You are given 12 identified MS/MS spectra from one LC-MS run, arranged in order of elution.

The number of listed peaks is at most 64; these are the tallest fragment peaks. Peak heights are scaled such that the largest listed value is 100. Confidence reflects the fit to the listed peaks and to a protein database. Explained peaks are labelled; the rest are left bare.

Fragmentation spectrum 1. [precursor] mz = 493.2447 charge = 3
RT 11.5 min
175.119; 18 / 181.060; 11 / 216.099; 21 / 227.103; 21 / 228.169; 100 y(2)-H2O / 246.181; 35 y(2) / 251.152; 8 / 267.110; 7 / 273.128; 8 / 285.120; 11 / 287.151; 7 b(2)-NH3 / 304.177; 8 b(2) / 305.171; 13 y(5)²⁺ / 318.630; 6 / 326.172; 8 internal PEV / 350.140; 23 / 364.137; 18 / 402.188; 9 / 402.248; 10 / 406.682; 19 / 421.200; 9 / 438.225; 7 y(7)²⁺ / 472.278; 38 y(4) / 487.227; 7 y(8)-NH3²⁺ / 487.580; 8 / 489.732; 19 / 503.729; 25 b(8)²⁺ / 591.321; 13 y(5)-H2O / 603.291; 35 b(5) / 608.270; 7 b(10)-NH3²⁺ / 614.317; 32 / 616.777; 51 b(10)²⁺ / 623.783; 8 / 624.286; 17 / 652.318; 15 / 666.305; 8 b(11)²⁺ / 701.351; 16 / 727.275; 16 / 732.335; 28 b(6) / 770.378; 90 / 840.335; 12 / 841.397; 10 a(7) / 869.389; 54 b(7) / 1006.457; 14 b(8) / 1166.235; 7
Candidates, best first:
- FRPSDEHHPEVK	99%

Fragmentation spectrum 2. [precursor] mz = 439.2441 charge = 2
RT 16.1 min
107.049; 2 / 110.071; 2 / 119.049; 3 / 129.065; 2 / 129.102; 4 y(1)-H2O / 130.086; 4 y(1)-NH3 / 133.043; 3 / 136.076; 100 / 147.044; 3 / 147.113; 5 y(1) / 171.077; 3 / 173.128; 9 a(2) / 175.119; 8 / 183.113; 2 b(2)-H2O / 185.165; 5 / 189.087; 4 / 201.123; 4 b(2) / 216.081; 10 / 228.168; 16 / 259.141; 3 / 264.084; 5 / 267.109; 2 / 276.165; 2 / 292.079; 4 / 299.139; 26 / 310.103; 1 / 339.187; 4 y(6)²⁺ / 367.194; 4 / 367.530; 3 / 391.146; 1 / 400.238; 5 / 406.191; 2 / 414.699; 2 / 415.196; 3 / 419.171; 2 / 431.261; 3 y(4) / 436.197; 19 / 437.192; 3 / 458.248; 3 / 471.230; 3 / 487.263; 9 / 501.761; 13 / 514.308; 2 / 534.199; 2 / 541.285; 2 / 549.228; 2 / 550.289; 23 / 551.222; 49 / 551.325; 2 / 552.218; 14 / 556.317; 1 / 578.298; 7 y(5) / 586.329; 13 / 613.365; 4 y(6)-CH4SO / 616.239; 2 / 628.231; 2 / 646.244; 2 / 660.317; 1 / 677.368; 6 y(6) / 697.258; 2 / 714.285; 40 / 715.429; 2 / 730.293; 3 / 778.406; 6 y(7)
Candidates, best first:
- VTVM[+15.9949]GNIK	90%

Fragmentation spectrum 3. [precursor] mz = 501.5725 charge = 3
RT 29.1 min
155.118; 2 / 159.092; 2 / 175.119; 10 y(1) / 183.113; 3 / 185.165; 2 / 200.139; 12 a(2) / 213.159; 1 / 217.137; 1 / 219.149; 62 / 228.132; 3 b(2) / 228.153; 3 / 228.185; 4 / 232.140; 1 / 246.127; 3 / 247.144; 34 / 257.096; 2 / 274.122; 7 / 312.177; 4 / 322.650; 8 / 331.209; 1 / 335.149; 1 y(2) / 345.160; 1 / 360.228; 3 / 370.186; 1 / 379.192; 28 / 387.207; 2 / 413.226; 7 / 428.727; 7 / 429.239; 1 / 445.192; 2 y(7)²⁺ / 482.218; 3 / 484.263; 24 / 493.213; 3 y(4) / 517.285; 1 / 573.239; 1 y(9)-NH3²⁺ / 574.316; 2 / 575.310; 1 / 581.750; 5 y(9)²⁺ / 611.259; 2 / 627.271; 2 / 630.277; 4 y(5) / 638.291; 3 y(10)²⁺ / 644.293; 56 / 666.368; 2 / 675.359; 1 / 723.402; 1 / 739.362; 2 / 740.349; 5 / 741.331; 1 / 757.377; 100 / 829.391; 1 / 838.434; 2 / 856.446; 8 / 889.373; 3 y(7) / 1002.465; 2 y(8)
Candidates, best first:
- NIIC[+57.0215]LMQHGTC[+57.0215]R	90%

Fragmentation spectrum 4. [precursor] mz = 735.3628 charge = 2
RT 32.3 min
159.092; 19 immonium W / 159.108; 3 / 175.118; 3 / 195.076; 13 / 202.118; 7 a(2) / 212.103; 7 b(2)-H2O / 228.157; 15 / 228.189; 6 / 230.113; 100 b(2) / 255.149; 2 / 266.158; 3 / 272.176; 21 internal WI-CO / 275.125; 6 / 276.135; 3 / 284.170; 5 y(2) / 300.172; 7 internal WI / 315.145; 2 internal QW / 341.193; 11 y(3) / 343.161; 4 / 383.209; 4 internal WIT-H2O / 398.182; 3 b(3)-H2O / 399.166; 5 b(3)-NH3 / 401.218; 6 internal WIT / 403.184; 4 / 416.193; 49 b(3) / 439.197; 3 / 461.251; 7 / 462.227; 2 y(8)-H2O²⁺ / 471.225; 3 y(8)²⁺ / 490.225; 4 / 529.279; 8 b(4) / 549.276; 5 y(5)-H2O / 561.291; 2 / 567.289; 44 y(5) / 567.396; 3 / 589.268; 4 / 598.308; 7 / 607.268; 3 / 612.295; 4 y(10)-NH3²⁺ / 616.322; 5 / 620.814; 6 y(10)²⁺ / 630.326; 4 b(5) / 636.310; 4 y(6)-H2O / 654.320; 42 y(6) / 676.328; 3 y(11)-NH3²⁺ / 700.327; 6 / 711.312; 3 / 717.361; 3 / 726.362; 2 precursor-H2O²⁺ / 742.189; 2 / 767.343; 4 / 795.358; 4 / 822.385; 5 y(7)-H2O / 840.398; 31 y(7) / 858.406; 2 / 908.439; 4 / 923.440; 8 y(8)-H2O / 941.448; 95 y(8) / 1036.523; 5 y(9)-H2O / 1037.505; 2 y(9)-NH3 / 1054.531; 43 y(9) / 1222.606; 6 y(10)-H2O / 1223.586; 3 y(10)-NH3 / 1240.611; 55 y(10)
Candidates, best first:
- TQWITWSPEGHK	99%

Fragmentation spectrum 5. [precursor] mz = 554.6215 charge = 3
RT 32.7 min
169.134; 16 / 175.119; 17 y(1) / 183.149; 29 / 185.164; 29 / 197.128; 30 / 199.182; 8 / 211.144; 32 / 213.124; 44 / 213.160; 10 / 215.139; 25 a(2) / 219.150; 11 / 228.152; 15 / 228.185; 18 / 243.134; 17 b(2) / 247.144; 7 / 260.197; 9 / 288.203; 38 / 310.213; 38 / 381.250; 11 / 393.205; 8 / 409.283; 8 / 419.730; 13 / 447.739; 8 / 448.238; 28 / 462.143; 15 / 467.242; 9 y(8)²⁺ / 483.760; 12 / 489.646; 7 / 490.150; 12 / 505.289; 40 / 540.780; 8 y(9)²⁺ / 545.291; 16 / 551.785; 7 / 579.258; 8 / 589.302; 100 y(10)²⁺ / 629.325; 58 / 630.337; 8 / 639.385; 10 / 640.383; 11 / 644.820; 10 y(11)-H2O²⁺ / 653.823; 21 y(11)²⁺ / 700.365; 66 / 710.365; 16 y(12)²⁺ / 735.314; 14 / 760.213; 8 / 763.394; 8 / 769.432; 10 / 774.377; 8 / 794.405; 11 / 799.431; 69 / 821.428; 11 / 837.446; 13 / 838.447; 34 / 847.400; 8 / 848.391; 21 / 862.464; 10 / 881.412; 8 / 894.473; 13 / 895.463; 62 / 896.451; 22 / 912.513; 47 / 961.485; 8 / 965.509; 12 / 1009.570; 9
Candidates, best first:
- ELLEPFSSEEAVRR	90%
Further peaks fit a co-eluting peptide: VPLVAPEDLR [z=2] - b(2) (197.128) | y(2) (288.203) | b(3) (310.213) | b(4) (409.283) | y(5) (629.325) | y(6) (700.365) | y(7) (799.431) | y(8) (912.513) | y(9) (1009.570)

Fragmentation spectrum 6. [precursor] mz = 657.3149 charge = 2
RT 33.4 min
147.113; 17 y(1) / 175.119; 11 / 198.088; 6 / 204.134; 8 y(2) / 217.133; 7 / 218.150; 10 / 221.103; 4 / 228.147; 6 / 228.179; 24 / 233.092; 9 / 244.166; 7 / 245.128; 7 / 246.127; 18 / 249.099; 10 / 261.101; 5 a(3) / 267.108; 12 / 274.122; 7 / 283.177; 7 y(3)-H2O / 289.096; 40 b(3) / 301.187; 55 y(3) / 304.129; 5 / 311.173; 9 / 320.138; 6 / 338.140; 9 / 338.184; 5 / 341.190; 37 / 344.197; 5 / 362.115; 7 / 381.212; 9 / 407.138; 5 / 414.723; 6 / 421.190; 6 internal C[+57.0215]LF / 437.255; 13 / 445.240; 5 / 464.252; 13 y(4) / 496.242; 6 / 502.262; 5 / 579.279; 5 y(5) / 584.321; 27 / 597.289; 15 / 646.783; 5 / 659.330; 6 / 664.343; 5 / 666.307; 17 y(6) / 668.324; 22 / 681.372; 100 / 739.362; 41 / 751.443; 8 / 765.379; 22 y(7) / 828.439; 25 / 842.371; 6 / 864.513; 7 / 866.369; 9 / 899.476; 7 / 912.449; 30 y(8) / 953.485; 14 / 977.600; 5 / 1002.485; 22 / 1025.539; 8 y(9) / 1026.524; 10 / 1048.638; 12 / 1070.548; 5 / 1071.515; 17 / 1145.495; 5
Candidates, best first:
- GAC[+57.0215]LFVSDYPGK	99%

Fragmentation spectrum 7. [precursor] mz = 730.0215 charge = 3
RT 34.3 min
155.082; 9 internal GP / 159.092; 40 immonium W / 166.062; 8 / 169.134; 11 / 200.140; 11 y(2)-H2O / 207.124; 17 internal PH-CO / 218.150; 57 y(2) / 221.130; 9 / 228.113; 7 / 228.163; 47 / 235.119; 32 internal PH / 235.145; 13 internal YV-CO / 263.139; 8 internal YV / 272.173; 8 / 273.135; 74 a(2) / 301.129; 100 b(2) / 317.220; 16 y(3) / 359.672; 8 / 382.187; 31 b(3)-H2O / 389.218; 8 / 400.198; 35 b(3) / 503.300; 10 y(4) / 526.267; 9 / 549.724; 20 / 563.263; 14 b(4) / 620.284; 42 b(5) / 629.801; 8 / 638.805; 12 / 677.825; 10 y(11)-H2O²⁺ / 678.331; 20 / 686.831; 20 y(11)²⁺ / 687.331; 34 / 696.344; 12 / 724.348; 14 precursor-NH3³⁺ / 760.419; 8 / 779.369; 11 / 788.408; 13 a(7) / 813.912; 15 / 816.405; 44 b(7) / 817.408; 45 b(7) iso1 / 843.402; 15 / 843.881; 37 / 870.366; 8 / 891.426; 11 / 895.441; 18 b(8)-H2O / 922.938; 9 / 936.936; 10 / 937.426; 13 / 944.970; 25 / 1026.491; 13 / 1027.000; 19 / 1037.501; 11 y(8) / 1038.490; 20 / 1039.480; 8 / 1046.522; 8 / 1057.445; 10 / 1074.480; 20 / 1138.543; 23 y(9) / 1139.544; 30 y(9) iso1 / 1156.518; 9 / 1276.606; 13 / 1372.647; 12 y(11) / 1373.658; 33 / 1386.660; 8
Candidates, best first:
- HYVYGPVPHTFEEEWVAK	99%

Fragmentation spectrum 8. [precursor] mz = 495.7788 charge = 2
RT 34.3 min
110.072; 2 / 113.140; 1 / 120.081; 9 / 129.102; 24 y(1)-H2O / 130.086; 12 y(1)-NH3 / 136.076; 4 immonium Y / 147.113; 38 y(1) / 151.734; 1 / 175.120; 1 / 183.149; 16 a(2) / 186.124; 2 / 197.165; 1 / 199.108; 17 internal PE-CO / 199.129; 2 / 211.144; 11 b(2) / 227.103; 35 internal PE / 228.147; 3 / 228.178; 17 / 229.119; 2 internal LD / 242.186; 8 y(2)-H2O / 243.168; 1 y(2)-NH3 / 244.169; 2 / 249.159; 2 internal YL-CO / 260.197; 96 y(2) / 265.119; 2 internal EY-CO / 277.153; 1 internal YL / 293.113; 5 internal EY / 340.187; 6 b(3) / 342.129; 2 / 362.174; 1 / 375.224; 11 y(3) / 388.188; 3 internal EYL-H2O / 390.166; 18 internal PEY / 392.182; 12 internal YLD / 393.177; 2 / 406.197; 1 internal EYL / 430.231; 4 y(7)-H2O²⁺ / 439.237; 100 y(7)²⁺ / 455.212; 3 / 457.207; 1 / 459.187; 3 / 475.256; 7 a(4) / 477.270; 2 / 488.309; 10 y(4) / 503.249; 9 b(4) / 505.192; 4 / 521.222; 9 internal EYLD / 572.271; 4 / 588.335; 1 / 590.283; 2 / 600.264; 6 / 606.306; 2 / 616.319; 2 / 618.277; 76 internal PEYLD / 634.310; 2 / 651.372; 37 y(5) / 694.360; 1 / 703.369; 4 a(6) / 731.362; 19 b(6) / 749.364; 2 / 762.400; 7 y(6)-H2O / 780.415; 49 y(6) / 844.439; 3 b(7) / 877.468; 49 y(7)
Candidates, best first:
- LPEYLDIK	99%

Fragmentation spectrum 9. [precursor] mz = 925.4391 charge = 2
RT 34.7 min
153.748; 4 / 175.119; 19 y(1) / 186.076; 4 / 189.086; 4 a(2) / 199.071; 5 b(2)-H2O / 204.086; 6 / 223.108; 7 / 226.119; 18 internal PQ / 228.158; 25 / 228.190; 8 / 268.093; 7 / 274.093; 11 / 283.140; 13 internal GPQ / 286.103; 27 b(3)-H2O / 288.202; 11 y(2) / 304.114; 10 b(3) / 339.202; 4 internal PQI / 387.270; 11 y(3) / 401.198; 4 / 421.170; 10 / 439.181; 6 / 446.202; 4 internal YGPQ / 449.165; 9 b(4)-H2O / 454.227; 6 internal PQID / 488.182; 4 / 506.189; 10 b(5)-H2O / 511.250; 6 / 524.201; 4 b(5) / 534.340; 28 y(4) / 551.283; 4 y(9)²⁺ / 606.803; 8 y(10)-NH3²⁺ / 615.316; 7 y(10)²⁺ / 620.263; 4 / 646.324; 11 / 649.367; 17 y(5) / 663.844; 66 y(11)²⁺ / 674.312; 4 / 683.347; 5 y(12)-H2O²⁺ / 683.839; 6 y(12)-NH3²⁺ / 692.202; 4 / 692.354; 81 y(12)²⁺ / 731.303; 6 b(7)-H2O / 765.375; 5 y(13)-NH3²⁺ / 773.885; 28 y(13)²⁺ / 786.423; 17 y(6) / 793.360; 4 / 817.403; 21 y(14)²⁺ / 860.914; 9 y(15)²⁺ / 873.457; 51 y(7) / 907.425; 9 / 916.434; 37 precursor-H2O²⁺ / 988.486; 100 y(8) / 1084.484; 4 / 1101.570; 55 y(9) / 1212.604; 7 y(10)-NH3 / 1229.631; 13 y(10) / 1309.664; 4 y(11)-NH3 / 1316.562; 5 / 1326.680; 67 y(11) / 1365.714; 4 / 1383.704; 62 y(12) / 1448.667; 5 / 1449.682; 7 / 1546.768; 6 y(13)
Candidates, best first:
- ESSYGPQIDSHDFVLR	99%

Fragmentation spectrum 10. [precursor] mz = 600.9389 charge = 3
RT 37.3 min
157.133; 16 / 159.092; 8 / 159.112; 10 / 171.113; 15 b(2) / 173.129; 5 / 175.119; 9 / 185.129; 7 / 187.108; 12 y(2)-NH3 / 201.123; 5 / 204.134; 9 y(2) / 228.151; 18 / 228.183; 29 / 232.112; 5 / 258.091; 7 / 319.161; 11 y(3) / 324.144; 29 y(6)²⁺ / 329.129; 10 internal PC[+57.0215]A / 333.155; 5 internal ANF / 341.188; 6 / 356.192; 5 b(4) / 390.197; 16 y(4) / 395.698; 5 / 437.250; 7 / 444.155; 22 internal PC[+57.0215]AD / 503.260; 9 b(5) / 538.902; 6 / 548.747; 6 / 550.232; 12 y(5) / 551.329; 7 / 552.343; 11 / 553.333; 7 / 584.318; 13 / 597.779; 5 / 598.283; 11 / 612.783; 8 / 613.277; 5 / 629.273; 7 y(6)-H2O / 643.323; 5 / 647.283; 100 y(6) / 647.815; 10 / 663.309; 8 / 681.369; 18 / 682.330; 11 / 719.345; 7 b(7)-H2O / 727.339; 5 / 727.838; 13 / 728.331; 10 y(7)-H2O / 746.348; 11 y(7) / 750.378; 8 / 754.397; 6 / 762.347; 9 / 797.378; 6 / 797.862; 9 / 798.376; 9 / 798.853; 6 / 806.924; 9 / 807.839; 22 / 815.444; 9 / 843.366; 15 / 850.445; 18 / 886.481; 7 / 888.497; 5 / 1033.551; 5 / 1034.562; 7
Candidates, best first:
- AVANFFSASC[+57.0215]VPC[+57.0215]ADGK	99%

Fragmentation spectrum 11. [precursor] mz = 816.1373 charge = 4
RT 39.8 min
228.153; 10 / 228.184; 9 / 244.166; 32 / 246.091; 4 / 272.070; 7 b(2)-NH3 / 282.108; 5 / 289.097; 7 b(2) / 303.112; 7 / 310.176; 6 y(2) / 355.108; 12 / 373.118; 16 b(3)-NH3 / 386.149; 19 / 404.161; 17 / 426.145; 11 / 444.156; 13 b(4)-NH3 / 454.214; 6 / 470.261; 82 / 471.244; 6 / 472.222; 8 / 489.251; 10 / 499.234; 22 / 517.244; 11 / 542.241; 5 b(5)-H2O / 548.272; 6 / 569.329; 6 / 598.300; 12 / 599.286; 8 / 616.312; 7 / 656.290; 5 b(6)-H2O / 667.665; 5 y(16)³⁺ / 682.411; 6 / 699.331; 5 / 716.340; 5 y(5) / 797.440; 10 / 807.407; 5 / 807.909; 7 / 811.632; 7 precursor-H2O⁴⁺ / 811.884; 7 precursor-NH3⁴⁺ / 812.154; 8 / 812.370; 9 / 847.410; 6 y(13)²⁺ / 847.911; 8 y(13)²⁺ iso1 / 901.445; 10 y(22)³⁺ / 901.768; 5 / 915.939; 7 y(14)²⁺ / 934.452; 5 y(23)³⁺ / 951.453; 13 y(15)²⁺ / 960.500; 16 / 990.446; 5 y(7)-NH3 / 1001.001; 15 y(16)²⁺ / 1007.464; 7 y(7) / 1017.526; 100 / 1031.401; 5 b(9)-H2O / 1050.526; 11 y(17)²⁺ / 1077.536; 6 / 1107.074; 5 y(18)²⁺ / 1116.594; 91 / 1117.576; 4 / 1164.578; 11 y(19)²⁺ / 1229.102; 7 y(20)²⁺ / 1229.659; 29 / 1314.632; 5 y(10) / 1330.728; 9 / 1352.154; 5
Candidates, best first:
- QC[+57.0215]TAVNMEDLVVAHHEIGHIQYFMQYK	99%
Further peaks fit a co-eluting peptide: GMNTLVGYDLVPEPK [z=2] - y(2) (244.166) | b(3) (303.112) | b(4) (404.161) | y(4) (470.261) | b(5) (517.244) | y(5) (569.329) | b(6) (616.312) | y(6) (682.411) | y(7) (797.440) | y(8) (960.500) | y(9) (1017.526) | y(10) (1116.594) | y(12) (1330.728)

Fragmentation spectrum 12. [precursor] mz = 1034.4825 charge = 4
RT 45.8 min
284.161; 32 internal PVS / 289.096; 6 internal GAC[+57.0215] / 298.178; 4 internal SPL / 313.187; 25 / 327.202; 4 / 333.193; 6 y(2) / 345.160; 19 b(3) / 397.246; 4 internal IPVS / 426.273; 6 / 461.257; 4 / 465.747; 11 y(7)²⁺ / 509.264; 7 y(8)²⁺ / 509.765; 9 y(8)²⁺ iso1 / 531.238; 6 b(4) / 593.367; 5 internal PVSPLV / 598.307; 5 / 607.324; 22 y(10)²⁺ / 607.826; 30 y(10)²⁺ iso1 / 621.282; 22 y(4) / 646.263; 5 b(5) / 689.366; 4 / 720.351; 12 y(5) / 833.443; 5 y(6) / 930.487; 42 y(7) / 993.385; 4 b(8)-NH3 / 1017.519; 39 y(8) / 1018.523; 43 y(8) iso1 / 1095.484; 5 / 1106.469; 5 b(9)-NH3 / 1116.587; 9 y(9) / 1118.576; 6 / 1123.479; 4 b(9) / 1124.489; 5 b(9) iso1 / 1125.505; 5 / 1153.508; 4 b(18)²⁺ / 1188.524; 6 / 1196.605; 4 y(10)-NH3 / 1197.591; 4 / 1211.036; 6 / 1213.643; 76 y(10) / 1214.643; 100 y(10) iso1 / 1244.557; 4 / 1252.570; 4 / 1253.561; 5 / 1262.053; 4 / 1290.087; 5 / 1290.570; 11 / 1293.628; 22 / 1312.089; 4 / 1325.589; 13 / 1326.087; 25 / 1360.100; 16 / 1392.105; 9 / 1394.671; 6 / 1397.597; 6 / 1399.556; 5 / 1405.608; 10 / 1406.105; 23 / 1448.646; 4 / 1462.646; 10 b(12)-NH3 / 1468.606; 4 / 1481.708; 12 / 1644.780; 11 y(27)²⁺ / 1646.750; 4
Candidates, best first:
- AC[+57.0215]LWDNSYLKPMEYSHFYNTGAC[+57.0215]IPVSPLVC[+57.0215]QWK	90%

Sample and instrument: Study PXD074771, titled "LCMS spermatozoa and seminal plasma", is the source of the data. Sample origin: Equus caballus. Paired proteomic comparison of seminal plasma and spermatozoa fractions obtained from the same ejaculates of adult stallions. The aim is to compare abundance-based functional specialization between the two semen compartments. Ejaculates separated into seminal plasma and sperm pellet; proteins digested and analysed by Vanquish nanoLC with Orbitrap Exploris 240 in DDA mode; Sequest HT search against horse UniProt proteome, 1% FDR. Sample conditions: material: spermatozoa (semen pellet). Peptides were produced with trypsin as the protease. Acquired with HCD fragmentation.